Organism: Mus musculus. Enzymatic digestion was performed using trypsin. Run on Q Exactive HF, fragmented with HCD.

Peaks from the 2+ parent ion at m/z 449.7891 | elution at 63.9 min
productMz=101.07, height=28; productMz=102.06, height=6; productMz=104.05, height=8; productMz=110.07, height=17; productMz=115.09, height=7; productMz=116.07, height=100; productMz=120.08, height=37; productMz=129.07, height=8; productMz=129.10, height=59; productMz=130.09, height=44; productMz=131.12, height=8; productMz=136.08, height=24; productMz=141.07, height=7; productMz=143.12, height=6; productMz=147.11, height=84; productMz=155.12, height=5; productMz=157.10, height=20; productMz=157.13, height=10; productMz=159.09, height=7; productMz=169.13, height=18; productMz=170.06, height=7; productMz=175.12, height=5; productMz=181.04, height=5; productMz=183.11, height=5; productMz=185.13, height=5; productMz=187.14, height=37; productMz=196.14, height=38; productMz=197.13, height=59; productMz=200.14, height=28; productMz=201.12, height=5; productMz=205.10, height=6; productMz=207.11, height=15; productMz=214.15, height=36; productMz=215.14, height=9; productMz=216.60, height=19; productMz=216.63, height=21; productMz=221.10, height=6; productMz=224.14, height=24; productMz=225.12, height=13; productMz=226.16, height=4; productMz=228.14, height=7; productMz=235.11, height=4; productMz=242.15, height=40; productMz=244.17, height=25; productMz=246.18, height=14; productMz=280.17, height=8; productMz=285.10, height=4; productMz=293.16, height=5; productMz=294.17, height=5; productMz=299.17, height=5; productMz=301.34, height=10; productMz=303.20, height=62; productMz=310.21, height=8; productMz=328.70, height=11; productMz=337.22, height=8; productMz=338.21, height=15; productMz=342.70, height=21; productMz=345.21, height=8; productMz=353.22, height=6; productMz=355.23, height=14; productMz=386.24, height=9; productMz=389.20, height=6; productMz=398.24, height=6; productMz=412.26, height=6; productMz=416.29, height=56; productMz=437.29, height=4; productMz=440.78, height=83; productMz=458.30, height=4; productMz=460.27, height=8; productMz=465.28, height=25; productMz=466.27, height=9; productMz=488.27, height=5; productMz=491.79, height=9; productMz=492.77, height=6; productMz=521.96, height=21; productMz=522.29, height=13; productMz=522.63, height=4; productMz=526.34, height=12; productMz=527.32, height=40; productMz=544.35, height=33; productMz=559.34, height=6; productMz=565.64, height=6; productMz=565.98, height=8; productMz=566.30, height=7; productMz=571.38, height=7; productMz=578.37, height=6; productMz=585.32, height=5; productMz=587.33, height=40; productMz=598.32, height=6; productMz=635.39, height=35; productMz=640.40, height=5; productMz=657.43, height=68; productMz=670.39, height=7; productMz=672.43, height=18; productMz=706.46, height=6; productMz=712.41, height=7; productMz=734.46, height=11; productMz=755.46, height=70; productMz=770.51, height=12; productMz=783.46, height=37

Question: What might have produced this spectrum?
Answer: QLLQIGVK
Assignment confidence: confident

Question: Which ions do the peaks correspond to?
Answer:
y1 +K: 147.11
y2 +V: 246.18
y3 +G: 303.20
y4 +I: 416.29
y5 +Q: 544.35
y6 +L: 657.43
y7 +L: 770.51
b2 +QL: 242.15
b3 +L: 355.23
y1-H2O: 129.10
y1-NH3: 130.09
y5-NH3: 527.32
y6-NH3: 640.40
b2-H2O: 224.14
b2-NH3: 225.12
b3-H2O: 337.22
b3-NH3: 338.21
b4-H2O: 465.28
b5-H2O: 578.37
b6-H2O: 635.39
a1: 101.07
a2: 214.15
parent-H2O 2+: 440.78
GV internal: 157.10
QIG internal: 299.17
QIGV internal: 398.24
LQIG internal: 412.26